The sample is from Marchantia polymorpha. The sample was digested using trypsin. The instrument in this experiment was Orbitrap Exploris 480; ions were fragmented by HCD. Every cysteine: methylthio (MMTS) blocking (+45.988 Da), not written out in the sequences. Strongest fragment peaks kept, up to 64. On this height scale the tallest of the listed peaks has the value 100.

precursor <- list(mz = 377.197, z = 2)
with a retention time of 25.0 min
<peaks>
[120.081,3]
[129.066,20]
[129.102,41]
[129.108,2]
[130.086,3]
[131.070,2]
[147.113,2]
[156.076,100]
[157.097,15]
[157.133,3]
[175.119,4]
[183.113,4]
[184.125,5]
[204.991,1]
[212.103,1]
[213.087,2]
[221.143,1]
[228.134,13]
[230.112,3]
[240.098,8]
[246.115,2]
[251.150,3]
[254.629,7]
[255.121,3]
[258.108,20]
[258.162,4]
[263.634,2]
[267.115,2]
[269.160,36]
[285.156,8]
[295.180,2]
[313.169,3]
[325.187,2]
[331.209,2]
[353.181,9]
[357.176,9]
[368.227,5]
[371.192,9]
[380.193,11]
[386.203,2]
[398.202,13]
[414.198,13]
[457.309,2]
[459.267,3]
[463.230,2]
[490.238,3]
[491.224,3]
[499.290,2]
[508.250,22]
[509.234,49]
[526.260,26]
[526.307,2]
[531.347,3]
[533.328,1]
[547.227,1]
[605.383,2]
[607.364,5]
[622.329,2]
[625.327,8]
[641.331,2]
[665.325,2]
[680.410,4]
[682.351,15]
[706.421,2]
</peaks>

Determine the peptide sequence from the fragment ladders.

The uncharged mass of the precursor at m/z 377.197 (2+) is 752.379 Da.

From the C-terminus, the y series, with water plus one proton (19.018) as its origin:
y1 156.076: +137.058 = H
y2 269.160: +113.084 = L/I
y3 398.202: +129.042 = E
y4 526.260: +128.058 = Q
y5 625.327: +99.067 = V
y6 682.351: +57.024 = G
Final y -> MH+: 71.04 = A

b series (read from the N-terminus; start 1.007, a proton):
b? 129.066: +128.059 = a gap that fits Q, or A + G (order open)
b? 228.134: +99.068 = V

Match: AGVQEIH, calculated mass 752.382 Da. The masses do not tell L from I, so that choice is not read from the ladders.

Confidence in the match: very high, 99%
Peak labels:
- 129.066: b2
- 129.102: internal GV-CO
- 156.076: y1
- 157.097: internal GV
- 228.134: b3
- 230.112: internal QE-CO
- 240.098: internal QE-H2O
- 251.150: y2-H2O
- 254.629: y4-H2O²⁺
- 255.121: y4-NH3²⁺
- 258.108: internal QE
- 263.634: y4²⁺
- 269.160: y2
- 285.156: internal GVQ
- 313.169: y5²⁺
- 353.181: internal QEI-H2O
- 357.176: internal VQE
- 371.192: internal QEI
- 380.193: y3-H2O
- 398.202: y3
- 414.198: internal GVQE
- 508.250: y4-H2O
- 509.234: y4-NH3
- 526.260: y4
- 625.327: y5
- 665.325: y6-NH3
- 682.351: y6